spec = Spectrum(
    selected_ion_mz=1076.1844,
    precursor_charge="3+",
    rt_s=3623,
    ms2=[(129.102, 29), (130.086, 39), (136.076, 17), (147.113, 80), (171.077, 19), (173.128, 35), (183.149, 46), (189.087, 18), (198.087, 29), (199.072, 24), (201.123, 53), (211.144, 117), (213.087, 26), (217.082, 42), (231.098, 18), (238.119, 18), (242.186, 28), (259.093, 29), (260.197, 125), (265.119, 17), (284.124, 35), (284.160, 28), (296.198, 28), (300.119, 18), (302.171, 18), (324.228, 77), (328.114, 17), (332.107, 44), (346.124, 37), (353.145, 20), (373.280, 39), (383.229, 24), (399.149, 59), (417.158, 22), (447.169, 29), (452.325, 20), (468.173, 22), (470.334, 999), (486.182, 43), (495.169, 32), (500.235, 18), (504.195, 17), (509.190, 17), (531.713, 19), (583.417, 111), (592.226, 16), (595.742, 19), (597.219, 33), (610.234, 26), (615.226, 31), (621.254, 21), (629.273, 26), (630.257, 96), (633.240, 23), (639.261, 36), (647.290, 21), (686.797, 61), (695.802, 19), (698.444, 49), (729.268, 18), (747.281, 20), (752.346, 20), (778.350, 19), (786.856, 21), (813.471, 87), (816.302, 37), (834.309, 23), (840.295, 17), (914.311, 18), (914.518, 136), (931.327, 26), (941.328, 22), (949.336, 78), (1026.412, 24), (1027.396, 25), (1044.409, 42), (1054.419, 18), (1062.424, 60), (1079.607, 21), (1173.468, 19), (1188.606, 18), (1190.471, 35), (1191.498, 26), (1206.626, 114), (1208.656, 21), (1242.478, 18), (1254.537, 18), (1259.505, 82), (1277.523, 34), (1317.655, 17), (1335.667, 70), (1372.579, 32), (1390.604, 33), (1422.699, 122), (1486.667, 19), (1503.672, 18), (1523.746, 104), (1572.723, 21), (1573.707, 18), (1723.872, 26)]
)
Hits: {"ETADSENSDIQSLLSLTSEEYTDDIPLLK": 0.99}
Modified residues: none
Molecular formula: C137H220N32O57
Calculated mass: 3225.5300 Da
Mass error: +0.4 ppm
Cleavages seen: 24 of 28
From protein: Sushi domain-containing protein 6 (SUSD6, Q92537)
Precursor neutral mass: 3225.531 Da
Annotation: 147.113 y1 +K; 260.197 y2 +L; 373.280 y3 +L; 470.334 y4 +P; 583.417 y5 +I; 698.444 y6 +D; 813.471 y7 +D; 914.518 y8 +T; 1206.626 y10 +EY; 1335.667 y11 +E; 1422.699 y12 +S; 1523.746 y13 +T; 1723.872 y15 +SL; 231.098 b2 +ET; 417.158 b4 +AD; 504.195 b5 +S; 633.240 b6 +E; 747.281 b7 +N; 834.309 b8 +S; 949.336 b9 +D; 1062.424 b10 +I; 1190.471 b11 +Q; 1277.523 b12 +S; 1390.604 b13 +L; 1503.672 b14 +L; 129.102 y1-H2O; 130.086 y1-NH3; 242.186 y2-H2O; 452.325 y4-H2O; 1188.606 y10-H2O; 1317.655 y11-H2O; 213.087 b2-H2O; 284.124 b3-H2O; 399.149 b4-H2O; 486.182 b5-H2O; 615.226 b6-H2O; 729.268 b7-H2O; 816.302 b8-H2O; 931.327 b9-H2O; 1044.409 b10-H2O; 1259.505 b12-H2O; 1372.579 b13-H2O; 1486.667 b14-NH3; 171.077 int TS-H2O; 173.128 int SL-CO; 183.149 int IP-CO; 189.087 int TS; 199.072 int SE-H2O; 201.123 int SL; 211.144 int IP; 217.082 int SE; 259.093 int EE; 265.119 int YT; 284.160 int SLT-H2O; 302.171 int SLT; 324.228 int IPL; 328.114 int SEE-H2O; 332.107 int DSE; 346.124 int SEE; 447.169 int TSEE; 495.169 int YTDD; 509.190 int SEEY; 136.076 immonium Y

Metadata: The sample was taken from Homo sapiens. Proteins were cut into peptides with trypsin. Spectra were acquired by HCD fragmentation.